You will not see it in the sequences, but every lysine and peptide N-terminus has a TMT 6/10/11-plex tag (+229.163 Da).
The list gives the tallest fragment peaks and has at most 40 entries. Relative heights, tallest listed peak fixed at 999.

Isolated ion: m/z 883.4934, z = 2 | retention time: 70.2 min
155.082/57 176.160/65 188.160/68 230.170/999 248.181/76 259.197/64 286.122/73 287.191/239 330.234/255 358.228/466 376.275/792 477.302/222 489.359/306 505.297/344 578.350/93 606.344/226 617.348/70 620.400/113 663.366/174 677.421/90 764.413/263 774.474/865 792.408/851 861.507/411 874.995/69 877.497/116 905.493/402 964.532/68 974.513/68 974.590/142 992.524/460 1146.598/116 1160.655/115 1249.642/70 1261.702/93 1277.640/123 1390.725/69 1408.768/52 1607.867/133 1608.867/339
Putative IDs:
1. QQLREFEETK: 75%
Precursor neutral mass: 1764.972 Da
Marked peaks:
155.082/57(unknown) 176.160/65(unknown) 188.160/68(unknown) 230.170/999(tag ion) 248.181/76(unknown) 259.197/64(unknown) 286.122/73(unknown) 287.191/239(unknown) 330.234/255(a1) 358.228/466(b1) 376.275/792(y1) 477.302/222(unknown) 489.359/306(unknown) 505.297/344(unknown) 578.350/93(unknown) 606.344/226(unknown) 617.348/70(unknown) 620.400/113(unknown) 663.366/174(unknown) 677.421/90(unknown) 764.413/263(unknown) 774.474/865(unknown) 792.408/851(unknown) 861.507/411(unknown) 874.995/69(p-NH3²⁺) 877.497/116(unknown) 905.493/402(unknown) 964.532/68(unknown) 974.513/68(unknown) 974.590/142(unknown) 992.524/460(unknown) 1146.598/116(unknown) 1160.655/115(b7) 1249.642/70(unknown) 1261.702/93(unknown) 1277.640/123(unknown) 1390.725/69(b9) 1408.768/52(y9) 1607.867/133(unknown) 1608.867/339(unknown)

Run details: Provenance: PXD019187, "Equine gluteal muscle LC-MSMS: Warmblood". Derived from Equus caballus. Snap-frozen gluteal muscle in RIPA buffer; FASP trypsin digest; C18 desalting; TMT10 labelling, pooled; OFFGEL fractionation into 12 fractions; EASY-nLC 1200 C18 nano-LC; Q Exactive HF-X, top 20 HCD. Sample conditions: strain: Warmblood; material: gluteus medius muscle; mixed groups: myofibrillar myopathy and control horses in one TMT10 set; extract: RIPA buffer protein extract, tryptic peptides. Cleaved with trypsin.